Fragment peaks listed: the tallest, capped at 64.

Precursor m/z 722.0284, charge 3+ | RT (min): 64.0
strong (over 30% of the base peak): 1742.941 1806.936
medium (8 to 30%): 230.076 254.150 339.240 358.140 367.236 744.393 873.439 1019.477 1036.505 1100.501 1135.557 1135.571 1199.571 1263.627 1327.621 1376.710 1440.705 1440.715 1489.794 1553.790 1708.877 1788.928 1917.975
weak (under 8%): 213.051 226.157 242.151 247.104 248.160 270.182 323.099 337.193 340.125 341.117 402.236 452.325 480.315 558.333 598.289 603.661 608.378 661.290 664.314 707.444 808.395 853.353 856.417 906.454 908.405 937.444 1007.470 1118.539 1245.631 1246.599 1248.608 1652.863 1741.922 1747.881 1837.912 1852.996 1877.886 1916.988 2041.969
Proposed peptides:
#1 DNQPGVLIQVYEGERAM[+15.9949]TK: 0.99
Chemical formula: C92H150N26O32S; Calculated monoisotopic mass: 2163.0630 Da; Precursor mass error: +0.2 ppm; Intensity explained: 72%; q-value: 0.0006
Assignments:
y16	1806.936
y16-CH4SO	1742.941
y9-CH4SO	1036.505
y11	1327.621
y13-CH4SO	1489.794
y12	1440.715
y13	1553.790
y12-CH4SO	1376.710
internal PGVL	367.236
internal PGV	254.150
y10	1199.571
y8-CH4SO	873.439
y9	1100.501
y10-CH4SO	1135.571
b2	230.076
y7-CH4SO	744.393
y16-H2O	1788.928
y11-CH4SO	1263.627
y17-NH3	1917.975
b3	358.140
y8	937.444
y17-H2O	1916.988
internal IQ	242.151
y14	1652.863
b2-NH3	213.051
y5-CH4SO	558.333
y7	808.395
internal PGVLIQ	608.378
internal PGVLI	480.315
internal GVL	270.182
y11^2	664.314
b3-H2O	340.125
y4-CH4SO	402.236
y2	248.160

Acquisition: Sample conditions: organism: adeno-associated virus (recombinant vector); strain: AAV serotype 5; material: purified recombinant AAV vector preparation. Protein digestion was performed with Asp-N. Acquisition instrument: timsTOF fleX MALDI-2.